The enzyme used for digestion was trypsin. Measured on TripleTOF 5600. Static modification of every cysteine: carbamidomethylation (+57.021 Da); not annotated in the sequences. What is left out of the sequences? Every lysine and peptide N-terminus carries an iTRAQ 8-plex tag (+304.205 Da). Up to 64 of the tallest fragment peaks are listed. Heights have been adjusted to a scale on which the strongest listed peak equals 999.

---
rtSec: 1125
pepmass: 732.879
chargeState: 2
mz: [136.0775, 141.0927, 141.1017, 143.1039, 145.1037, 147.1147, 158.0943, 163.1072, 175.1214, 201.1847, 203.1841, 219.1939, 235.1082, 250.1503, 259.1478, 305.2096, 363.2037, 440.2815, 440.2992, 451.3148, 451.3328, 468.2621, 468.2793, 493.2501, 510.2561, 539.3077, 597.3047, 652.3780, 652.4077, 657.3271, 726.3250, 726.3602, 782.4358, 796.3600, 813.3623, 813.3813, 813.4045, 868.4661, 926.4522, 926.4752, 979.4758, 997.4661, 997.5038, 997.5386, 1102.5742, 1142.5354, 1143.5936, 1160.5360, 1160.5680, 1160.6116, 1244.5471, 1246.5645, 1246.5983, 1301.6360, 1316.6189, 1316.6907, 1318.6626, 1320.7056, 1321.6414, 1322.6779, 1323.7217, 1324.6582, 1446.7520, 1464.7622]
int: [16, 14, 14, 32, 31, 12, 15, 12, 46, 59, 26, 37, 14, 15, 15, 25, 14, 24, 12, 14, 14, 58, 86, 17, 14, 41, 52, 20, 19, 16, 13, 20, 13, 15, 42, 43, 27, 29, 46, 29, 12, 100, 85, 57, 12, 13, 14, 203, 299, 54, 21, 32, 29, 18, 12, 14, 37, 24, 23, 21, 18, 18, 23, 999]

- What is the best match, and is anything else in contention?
    YALSESFSTR [near certain, 99%]

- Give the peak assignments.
  468.2793 b1
997.5038 y9
597.3047 y5
926.4522 y8
175.1214 y1
813.3813 y7
539.3077 b2
868.4661 b5
440.2815 a1
726.3602 y6
652.4077 b3
493.2501 y4-17
136.0775 immonium Y
158.0943 y1-17
796.3600 y7-17
363.2037 y3
979.4758 y9-18
1102.5742 b7